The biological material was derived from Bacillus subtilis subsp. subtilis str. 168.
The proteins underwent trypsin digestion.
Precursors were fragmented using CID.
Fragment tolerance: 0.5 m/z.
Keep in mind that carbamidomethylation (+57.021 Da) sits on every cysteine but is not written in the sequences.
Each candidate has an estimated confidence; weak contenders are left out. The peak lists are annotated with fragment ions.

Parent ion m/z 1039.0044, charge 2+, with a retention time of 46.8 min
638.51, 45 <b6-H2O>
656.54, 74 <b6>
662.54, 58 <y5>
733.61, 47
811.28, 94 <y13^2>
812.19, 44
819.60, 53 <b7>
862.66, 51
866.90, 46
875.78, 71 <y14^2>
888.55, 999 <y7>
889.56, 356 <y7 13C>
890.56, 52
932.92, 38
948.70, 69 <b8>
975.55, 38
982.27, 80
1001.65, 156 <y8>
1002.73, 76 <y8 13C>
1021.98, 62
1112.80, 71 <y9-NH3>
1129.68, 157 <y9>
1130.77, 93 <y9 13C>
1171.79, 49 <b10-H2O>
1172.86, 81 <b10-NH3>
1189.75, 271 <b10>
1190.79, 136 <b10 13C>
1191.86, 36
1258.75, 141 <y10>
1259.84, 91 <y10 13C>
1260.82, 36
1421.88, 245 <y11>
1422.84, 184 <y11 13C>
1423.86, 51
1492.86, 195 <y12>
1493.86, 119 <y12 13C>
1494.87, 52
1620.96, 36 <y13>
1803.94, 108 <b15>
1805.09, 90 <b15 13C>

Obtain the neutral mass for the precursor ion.
(m/z − 1.00728) × 2 = 2075.994 Da.

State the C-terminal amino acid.
R = arginine.

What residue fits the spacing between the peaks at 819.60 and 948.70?
The observed gap, 129.10, agrees with the residue mass of glutamate (E), 129.04.

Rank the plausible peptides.
* DVIEKAYEQIPEWSDVR: confident

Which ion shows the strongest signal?
The annotation at m/z 888.55 is y7, which stands for the last 7 residues (PEWSDVR), charge 1+.

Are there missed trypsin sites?
The count is 1, after K5.

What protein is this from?
6-carboxyhexanoate--CoA ligase (bioW, P53559), residues 107 to 123.

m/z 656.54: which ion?
The ion observed at m/z 656.54 is b6. It represents the first 6 residues (DVIEKA), charge 1+.